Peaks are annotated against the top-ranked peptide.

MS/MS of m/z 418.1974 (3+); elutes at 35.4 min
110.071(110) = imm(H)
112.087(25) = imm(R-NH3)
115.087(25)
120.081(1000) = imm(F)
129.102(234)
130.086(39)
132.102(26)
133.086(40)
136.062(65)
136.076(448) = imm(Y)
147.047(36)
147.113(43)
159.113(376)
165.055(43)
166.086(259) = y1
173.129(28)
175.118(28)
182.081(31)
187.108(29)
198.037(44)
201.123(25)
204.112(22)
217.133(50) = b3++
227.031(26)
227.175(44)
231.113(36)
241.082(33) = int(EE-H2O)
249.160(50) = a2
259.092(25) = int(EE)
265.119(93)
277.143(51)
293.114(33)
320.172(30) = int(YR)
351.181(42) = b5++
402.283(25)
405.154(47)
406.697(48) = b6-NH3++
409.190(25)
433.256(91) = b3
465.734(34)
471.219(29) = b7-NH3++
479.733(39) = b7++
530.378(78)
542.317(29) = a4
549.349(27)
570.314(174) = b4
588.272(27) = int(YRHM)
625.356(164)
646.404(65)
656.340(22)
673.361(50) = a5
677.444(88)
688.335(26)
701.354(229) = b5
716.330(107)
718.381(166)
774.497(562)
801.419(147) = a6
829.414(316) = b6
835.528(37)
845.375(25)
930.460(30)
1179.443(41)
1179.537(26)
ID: IYRHMQEEF
Confidence: confident, 99%
Other possibilities: nothing close
Modifications: none
Formula: C56H81N15O16S
Mass error: -0.2 ppm
Share of listed intensity explained: 52%
Backbone bonds with an ion: 6 of 8
Source protein: GPI ethanolamine phosphate transferase 3, catalytic subunit (PIGO, Q8TEQ8)
Position in protein: 800-808
Taxon: Homo sapiens

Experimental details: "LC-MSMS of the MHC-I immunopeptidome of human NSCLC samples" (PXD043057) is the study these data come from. Taxonomy: Homo sapiens. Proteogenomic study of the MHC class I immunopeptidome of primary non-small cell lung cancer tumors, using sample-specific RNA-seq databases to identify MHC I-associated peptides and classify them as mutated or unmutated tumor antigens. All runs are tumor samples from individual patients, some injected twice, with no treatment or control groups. Experimental condition: material: lung tumor tissue; clinical group: non-small cell lung carcinoma; extract: MHC class I immunoprecipitation (W6/32), eluted peptides. No protease was added before measurement. MS used: orbitrap.